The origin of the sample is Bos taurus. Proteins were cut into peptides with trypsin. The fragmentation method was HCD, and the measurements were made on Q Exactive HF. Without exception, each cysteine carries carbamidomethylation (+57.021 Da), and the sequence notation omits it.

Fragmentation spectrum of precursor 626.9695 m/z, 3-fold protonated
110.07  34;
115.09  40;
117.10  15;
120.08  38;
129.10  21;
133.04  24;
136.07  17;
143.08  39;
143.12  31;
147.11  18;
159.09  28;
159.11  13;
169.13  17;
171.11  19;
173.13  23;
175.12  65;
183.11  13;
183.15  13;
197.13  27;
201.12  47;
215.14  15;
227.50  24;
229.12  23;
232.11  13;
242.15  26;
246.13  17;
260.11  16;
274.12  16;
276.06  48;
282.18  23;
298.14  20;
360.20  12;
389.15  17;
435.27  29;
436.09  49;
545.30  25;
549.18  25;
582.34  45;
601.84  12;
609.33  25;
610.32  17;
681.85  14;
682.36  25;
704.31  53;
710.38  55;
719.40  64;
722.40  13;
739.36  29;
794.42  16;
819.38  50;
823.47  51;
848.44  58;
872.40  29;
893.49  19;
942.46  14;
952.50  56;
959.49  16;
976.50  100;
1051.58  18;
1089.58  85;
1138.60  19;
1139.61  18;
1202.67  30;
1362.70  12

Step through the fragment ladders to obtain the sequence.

The precursor m/z of 626.9695 at charge 3+ translates to a neutral mass of 1877.887 Da.

y series, reading in from the C-terminus, initial value water plus a proton (19.018):
y1 175.12: +156.10 = R
y3 435.27: +260.15 = perhaps F + L/I (order unknown)
y4 582.34: +147.07 = F
y5 719.40: +137.06 = H
y6 848.44: +129.04 = E
y7 976.50: +128.06 = Q
y8 1089.58: +113.08 = L/I
y9 1202.67: +113.09 = L/I
y10 1362.70: +160.03 = C(+57.02)
Remainder from the last y ion to MH+: 516.19 = a gap (residues unknown)

b ions read from the N-terminal end; the starting point is a proton (1.007):
b2 143.08: +142.07 = maybe A + A
b3 242.15: +99.07 = V

Between the cleavages of b 242.15 and y 1362.70, by the precursor mass: 275.05 = perhaps C(+57.02) + D (order unknown)

From these steps alone: {142.07}V{275.05}CLLQEHF{260.15}R. L is written for L/I.

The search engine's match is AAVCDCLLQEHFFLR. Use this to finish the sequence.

AA accounts for the 142.07 gap (calc. 142.074).
C[Carbamidomethyl]D accounts for the 275.05 gap (calc. 275.058).
FL accounts for the 260.15 gap (calc. 260.152).
The whole peptide comes to 1877.892 Da, against 1877.887 measured.

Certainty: very strong
Fragment assignments: 110.07 [immonium H], 115.09 [a2], 120.08 [immonium F], 133.04 [immonium C(cam)], 143.08 [b2], 143.12 [internal-AV-28], 171.11 [internal-AV], 175.12 [y1], 242.15 [b3], 246.13 [internal-CL-28], 260.11 [internal-VC], 274.12 [internal-CL], 276.06 [internal-CD], 360.20 [y5^2], 389.15 [internal-DCL], 435.27 [y3], 436.09 [internal-CDC], 545.30 [y8^2], 549.18 [internal-CDCL], 582.34 [y4], 601.84 [y9^2], 681.85 [y10^2], 719.40 [y5], 739.36 [y11^2], 819.38 [y12^2], 848.44 [y6], 976.50 [y7], 1089.58 [y8], 1202.67 [y9], 1362.70 [y10]
Probably mixed in: LSVELTSSLFR [z=2] - 201.12 [b2], 609.33 [y5], 710.38 [y6], 823.47 [y7], 1051.58 [y9]